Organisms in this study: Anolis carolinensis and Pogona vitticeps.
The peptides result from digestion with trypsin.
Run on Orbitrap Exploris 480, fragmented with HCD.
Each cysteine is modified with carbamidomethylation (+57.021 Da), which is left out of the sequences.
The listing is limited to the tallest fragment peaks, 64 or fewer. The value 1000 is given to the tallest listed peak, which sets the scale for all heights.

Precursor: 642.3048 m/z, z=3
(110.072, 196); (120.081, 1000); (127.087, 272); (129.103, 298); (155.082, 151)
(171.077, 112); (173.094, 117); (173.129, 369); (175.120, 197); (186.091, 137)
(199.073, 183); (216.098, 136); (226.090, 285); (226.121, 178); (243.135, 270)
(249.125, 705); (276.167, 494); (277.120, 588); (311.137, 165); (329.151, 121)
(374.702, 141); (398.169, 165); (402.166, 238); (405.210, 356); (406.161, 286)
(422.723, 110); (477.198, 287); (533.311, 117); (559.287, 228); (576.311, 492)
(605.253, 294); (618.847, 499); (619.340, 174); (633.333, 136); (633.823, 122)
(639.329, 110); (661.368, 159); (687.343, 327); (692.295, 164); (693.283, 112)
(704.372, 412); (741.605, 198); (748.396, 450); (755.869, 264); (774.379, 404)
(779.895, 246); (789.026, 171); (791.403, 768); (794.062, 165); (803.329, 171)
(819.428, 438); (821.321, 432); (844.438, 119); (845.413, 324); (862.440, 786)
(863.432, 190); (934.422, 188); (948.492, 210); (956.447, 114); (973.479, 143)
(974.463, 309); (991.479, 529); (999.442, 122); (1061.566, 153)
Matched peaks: 175.12 y1, 276.17 y2, 405.21 y3, 576.31 y4, 704.37 y5, 791.40 y6, 862.44 y7, 991.48 y8, 277.12 b2, 406.16 b3, 477.20 b4, 605.25 b5, 692.30 b6, 821.32 b7, 934.42 b8, 559.29 y4-NH3, 687.34 y5-NH3, 774.38 y6-NH3, 844.44 y7-H2O, 845.41 y7-NH3, 422.72 y7-H2O^2, 973.48 y8-H2O, 974.46 y8-NH3, 803.33 b7-H2O, 249.13 a2, 216.10 QS internal, 243.14 EL internal, 120.08 immonium F
Call: FEEAQSELEASQK(+43.01)ETR 90%
PTMs: carbamylation on K13; Monoisotopic mass: 1923.8810 Da; Share of listed intensity explained: 59%; Cleavages seen: 14 of 15; Source protein: Myosin-4-like (LOC110075058, A0ABM5FMB9); Location: 1461-1476; Species: Pogona vitticeps; Measured neutral mass: 1923.893 Da